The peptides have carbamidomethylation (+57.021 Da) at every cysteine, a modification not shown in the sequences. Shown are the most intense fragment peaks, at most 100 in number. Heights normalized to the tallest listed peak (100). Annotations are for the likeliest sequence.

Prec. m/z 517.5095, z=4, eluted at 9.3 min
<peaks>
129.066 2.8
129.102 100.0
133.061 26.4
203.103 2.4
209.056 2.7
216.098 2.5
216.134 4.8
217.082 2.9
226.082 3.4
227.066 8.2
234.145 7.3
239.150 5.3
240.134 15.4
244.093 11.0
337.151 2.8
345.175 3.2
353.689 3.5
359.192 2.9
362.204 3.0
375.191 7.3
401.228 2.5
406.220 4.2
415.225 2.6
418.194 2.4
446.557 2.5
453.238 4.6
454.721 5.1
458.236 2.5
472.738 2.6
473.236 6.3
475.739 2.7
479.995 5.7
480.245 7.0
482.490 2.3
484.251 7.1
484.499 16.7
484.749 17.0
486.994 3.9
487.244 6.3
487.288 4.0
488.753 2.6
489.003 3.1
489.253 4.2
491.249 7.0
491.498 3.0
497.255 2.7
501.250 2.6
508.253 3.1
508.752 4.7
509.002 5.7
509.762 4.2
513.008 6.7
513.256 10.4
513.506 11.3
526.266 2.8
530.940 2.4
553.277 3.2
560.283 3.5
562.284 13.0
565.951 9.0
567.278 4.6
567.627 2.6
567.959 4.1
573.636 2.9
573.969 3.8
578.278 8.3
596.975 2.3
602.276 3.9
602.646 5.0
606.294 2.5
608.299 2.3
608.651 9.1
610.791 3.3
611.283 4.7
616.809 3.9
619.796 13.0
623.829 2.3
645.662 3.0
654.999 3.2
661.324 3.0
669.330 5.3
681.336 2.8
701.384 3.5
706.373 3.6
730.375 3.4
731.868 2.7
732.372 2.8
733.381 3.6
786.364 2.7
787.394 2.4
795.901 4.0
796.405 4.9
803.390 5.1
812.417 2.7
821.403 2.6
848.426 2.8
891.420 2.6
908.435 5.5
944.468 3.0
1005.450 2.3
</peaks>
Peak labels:
m/z 216.098: a2
m/z 216.134: y2-H2O
m/z 226.082: b2-H2O
m/z 227.066: b2-NH3
m/z 234.145: y2
m/z 244.093: b2
m/z 345.175: y3-NH3
m/z 353.689: y6++
m/z 359.192: KTE internal
m/z 362.204: y3
m/z 375.191: y10+++
m/z 406.220: b7-H2O++
m/z 415.225: b7++
m/z 418.194: DSKS internal
m/z 446.557: y12+++
m/z 454.721: y8++
m/z 472.738: b8++
m/z 473.236: b4
m/z 487.288: KTEK internal
m/z 488.753: y17++++
m/z 489.003: y17++++ 13C
m/z 489.253: y13+++
m/z 491.249: y4
m/z 497.255: b13+++
m/z 509.762: y9-H2O++
m/z 513.008: prec-H2O++++
m/z 513.256: prec-NH3++++
m/z 513.506: prec-NH3++++ 13C
m/z 526.266: b14+++
m/z 553.277: y10-H2O++
m/z 562.284: y10++
m/z 565.951: y15+++
m/z 578.278: y5
m/z 602.276: b5
m/z 608.651: y16+++
m/z 610.791: y11-H2O++
m/z 611.283: y11-NH3++
m/z 619.796: y11++
m/z 669.330: y12++
m/z 681.336: b12++
m/z 706.373: y6
m/z 730.375: b6
m/z 733.381: y13++
m/z 803.390: y7-H2O
m/z 812.417: b7-NH3
m/z 821.403: y7
m/z 848.426: y15++
m/z 908.435: y8
m/z 944.468: b8
Proposed peptide: DQKTEKVDSKSDKSEQKS
Match probability: 0.99
Mods: none
Mass error: -1.9 ppm
Protein match: Uncharacterized protein LOC113496134 (LOC113496134, A0A7E5VRY9)
Position in protein: 872-889
Taxon: Trichoplusia ni
Precursor neutral mass: 2066.009 Da
Order not fixed by the main ion series: S9-K10, K17-S18

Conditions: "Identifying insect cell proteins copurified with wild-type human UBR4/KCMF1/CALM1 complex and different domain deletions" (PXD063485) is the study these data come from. Material from Trichoplusia ni was analysed. The sample: strain: High Five cells; material: purified recombinant human UBR4/KCMF1/CALM1 complex with copurified insect proteins; extract: HisTrap affinity and size-exclusion purification. Digest: Asp-N. The instrument in this experiment was Orbitrap Exploris 480; ions were fragmented by HCD.